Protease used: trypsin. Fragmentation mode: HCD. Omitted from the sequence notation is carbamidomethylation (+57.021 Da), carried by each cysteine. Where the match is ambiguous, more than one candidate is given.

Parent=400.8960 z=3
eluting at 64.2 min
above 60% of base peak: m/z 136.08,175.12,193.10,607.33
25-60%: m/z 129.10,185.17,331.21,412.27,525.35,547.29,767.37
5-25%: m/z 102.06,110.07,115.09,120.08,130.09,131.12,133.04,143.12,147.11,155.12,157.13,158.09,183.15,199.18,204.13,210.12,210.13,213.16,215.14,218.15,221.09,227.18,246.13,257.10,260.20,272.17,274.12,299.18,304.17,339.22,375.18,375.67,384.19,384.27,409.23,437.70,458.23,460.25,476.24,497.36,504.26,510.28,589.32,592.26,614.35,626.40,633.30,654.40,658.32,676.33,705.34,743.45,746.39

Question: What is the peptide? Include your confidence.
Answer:
1) RAAILESEGVR, probability 99%

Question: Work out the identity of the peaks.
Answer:
* 102.06 = immonium E
* 158.09 = y(1)-NH3
* 175.12 = y(1)
* 299.18 = b(3)
* 331.21 = y(3)
* 384.27 = a(4)
* 412.27 = b(4)
* 460.25 = y(4)
* 497.36 = a(5)
* 525.35 = b(5)
* 547.29 = y(5)
* 654.40 = b(6)
* 658.32 = y(6)-H2O
* 676.33 = y(6)
Probable co-eluting peptide: GYVICPTHPR (3+), giving b(2) 221.09, y(2) 272.17, y(3) 409.23, y(4) 510.28, y(5) 607.33, y(6) 767.37